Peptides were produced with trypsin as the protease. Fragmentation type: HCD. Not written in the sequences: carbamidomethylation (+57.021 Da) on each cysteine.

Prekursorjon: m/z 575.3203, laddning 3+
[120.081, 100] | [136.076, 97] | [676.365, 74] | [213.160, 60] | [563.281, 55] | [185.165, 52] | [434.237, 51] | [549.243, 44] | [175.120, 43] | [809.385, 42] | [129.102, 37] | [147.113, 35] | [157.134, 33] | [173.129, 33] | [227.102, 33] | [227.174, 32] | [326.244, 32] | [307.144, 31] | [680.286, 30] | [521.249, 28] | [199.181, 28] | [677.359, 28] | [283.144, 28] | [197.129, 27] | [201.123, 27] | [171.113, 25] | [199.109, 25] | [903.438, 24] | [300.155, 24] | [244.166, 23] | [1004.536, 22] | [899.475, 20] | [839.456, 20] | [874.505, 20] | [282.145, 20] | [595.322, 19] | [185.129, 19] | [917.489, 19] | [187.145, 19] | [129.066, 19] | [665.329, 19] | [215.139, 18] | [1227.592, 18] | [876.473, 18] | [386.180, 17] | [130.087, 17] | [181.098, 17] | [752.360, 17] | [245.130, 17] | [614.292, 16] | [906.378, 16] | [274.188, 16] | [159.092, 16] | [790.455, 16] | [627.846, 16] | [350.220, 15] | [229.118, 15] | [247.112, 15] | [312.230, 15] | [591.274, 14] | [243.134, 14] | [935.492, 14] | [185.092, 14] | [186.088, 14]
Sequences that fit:
1. EQLVHLQSILESATR | 0.95
PTMs: none
Elemental formula: C74H126N22O25
Monoisotopic mass: 1722.9264 Da
Error: +7.3 ppm
Cleavages seen: 8 of 14
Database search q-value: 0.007
Order not fixed by the main ion series: E1-V4, H5-L6, S12-T14
Assignments:
[120.081, 100] <?> | [136.076, 97] <?> | [676.365, 74] <y6> | [213.160, 60] <?> | [563.281, 55] <y5> | [185.165, 52] <?> | [434.237, 51] <y4> | [549.243, 44] <?> | [175.120, 43] <y1> | [809.385, 42] <?> | [129.102, 37] <?> | [147.113, 35] <?> | [157.134, 33] <?> | [173.129, 33] <?> | [227.102, 33] <?> | [227.174, 32] <?> | [326.244, 32] <?> | [307.144, 31] <?> | [680.286, 30] <?> | [521.249, 28] <?> | [199.181, 28] <?> | [677.359, 28] <?> | [283.144, 28] <?> | [197.129, 27] <?> | [201.123, 27] <?> | [171.113, 25] <?> | [199.109, 25] <?> | [903.438, 24] <?> | [300.155, 24] <?> | [244.166, 23] <?> | [1004.536, 22] <y9> | [899.475, 20] <?> | [839.456, 20] <?> | [874.505, 20] <?> | [282.145, 20] <y5(2+)> | [595.322, 19] <?> | [185.129, 19] <?> | [917.489, 19] <b8-18> | [187.145, 19] <?> | [129.066, 19] <?> | [665.329, 19] <?> | [215.139, 18] <?> | [1227.592, 18] <?> | [876.473, 18] <y8> | [386.180, 17] <?> | [130.087, 17] <?> | [181.098, 17] <?> | [752.360, 17] <?> | [245.130, 17] <?> | [614.292, 16] <?> | [906.378, 16] <?> | [274.188, 16] <?> | [159.092, 16] <?> | [790.455, 16] <?> | [627.846, 16] <y11(2+)> | [350.220, 15] <?> | [229.118, 15] <?> | [247.112, 15] <?> | [312.230, 15] <?> | [591.274, 14] <?> | [243.134, 14] <?> | [935.492, 14] <b8> | [185.092, 14] <?> | [186.088, 14] <?>